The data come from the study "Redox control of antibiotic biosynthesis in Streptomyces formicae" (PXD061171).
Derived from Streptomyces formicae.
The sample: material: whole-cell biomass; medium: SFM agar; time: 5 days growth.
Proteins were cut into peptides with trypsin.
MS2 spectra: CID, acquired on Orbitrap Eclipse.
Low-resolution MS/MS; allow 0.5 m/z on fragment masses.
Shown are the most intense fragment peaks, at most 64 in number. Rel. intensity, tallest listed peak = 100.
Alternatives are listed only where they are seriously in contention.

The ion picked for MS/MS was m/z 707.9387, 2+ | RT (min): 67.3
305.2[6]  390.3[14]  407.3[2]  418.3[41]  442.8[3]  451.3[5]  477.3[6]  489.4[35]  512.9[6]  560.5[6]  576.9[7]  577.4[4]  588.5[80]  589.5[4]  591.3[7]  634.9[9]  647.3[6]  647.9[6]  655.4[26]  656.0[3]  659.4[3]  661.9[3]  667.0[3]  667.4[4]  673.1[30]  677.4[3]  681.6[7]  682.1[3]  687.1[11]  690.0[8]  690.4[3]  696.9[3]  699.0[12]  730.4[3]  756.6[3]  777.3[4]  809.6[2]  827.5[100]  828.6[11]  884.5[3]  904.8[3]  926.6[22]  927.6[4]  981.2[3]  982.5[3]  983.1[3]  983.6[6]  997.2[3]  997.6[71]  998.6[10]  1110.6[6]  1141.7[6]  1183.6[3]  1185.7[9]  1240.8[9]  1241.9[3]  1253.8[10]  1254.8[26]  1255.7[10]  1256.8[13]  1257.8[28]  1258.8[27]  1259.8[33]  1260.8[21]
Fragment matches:
390.3 → a1
418.3 → b1
489.4 → b2
560.5 → a3
588.5 → b3
589.5 → b3 13C
659.4 → y7
699.0 → precursor-H2O 2+
730.4 → y8
756.6 → b5
809.6 → y9-H2O
827.5 → y9
828.6 → y9 13C
884.5 → b7
926.6 → y10
927.6 → y10 13C
997.6 → y11
998.6 → y11 13C
1141.7 → b10
1240.8 → b11
1241.9 → b11 13C
Best match: (tmtpro)-IAVPAGASAVVR, probability 0.99
Calculated monoisotopic mass: 1413.8628 Da
Share of listed intensity explained: 54%
Bonds covered: 8 of 11
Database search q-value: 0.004
Organism: Streptomyces formicae